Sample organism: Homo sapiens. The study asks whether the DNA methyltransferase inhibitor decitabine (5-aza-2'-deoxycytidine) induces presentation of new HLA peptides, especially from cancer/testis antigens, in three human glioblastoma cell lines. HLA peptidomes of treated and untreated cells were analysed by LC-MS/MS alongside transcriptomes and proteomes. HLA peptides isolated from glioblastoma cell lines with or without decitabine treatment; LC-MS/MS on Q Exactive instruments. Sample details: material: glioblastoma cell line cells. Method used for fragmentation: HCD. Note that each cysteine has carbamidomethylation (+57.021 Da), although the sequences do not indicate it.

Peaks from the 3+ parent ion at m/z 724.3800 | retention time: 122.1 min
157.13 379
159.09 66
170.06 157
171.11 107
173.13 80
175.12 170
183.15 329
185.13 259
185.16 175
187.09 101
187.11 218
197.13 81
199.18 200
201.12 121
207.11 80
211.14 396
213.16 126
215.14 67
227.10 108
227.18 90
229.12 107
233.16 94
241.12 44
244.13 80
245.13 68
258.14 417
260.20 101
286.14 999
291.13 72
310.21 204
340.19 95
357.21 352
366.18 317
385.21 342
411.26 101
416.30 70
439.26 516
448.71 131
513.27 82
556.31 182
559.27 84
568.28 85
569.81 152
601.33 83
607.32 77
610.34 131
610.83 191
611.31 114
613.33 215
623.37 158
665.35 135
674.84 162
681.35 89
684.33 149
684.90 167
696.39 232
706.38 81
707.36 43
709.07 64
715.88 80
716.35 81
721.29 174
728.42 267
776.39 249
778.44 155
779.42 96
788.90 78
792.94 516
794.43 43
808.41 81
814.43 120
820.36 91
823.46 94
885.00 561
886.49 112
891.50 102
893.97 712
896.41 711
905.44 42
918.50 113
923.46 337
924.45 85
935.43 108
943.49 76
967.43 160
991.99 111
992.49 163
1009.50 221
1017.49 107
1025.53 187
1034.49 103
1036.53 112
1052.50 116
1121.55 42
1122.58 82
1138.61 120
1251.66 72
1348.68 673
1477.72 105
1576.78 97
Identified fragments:
m/z 260.20: y2 +LK
m/z 684.33: y6
m/z 896.41: y8 +PD
m/z 448.71: y8²⁺
m/z 1009.50: y9 +L
m/z 1122.58: y10 +I
m/z 1348.68: y12 +PE
m/z 674.84: y12²⁺
m/z 1477.72: y13 +E
m/z 1576.78: y14 +V
m/z 788.90: y14²⁺
m/z 893.97: y16²⁺ +PI
m/z 943.49: y17²⁺ +V
m/z 286.14: b3 +N[+0.9840]GI
m/z 385.21: b4 +V
m/z 823.46: b8
m/z 357.21: y3-H2O
m/z 258.14: a3
m/z 310.21: internal-IVP
m/z 340.19: internal-PEI
m/z 366.18: internal-HDL
m/z 439.26: internal-PIVE
m/z 665.35: internal-PIVEPE
Suggested sequence: N[+0.9840]GIVPIVEPEILPDGDHDLK, 99%
Chemical formula: C97H155N23O33 | Error: +1.1 ppm | Measured neutral mass: 2170.118 Da | Order not fixed by the main ion series: N1-I3, P5-I6, P9-E10, P13-D14, G15-D18, L19-K20